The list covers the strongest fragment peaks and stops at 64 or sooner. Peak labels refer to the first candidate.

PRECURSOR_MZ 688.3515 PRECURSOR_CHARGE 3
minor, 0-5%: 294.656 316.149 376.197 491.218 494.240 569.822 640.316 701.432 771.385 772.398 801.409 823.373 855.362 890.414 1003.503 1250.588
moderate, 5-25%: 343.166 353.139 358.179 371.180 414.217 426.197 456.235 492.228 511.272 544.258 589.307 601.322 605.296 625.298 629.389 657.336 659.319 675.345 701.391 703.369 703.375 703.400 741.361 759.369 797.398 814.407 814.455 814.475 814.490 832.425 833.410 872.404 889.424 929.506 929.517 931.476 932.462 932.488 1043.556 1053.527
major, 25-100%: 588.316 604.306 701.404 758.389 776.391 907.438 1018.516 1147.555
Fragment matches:
569.822  y10-H2O++
588.316  y5
657.336  b6-H2O
675.345  b6
701.404  y6
758.389  b7-H2O
759.369  b7-NH3
776.391  b7
814.490  y7
889.424  b8-H2O
890.414  b8-NH3
907.438  b8
929.517  y8
1003.503  b9-NH3
1043.556  y9
Call: QGLQTFTMINDLIPNMVK
P(correct): 90%
Mods: none
Calculated mass: 2062.0591 Da
Error: -12.8 ppm
Bonds covered: 8 of 17
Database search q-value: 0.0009
Measured neutral mass: 2062.033 Da
Another precursor seems to contribute: NIESVEVIDGSGR (2+), giving y4 376.197, y6 604.306, y7 703.375, b7 771.385, y10 1018.516, y11 1147.555

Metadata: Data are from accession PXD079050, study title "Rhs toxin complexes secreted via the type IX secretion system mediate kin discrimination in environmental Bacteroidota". Species: Chryseobacterium nematophagum. Recorded for this sample: material: culture supernatant (secreted proteins); genotype: wild type; time: overnight culture; extract: TCA precipitation. For digestion, trypsin was used. Data were collected on timsTOF HT.